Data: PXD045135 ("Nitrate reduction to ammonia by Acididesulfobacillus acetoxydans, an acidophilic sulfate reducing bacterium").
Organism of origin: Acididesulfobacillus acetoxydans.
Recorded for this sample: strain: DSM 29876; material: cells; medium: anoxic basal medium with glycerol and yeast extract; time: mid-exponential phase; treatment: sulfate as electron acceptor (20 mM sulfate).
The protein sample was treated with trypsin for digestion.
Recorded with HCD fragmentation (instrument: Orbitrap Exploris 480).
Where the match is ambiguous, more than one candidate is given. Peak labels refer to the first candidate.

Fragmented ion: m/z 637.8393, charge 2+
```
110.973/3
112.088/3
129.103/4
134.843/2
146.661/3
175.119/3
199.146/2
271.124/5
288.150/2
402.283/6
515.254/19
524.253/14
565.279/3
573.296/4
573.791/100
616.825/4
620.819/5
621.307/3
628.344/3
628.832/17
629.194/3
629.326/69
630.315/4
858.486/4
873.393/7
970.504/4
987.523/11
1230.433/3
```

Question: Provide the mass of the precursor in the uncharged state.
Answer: With 1.00728 as the proton mass, (m/z − 1.00728) × 2 = 1273.664 Da.

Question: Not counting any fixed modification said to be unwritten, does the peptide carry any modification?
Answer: Negative.

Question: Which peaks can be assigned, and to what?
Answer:
| m/z | ion |
|---|---|
| 402.28 | y_3 |
| 858.49 | y_7 |
| 987.52 | y_8 |
| 288.15 | b_2 |
| 630.32 | b_5 |
| 873.39 | b_7 |
| 515.25 | b_8²⁺ |
| 129.10 | y_1-H2O |
| 628.34 | y_5-NH3 |
| 970.50 | y_8-NH3 |
| 271.12 | b_2-NH3 |
| 628.83 | p-H2O²⁺ |
| 629.33 | p-NH3²⁺ |
| 112.09 | R-NH3 immonium |

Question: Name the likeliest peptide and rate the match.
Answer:
* MRENVNERVK: 99%

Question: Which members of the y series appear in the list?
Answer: y3, y7 and y8.

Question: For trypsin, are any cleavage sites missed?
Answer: 2 found, after R2 and R8.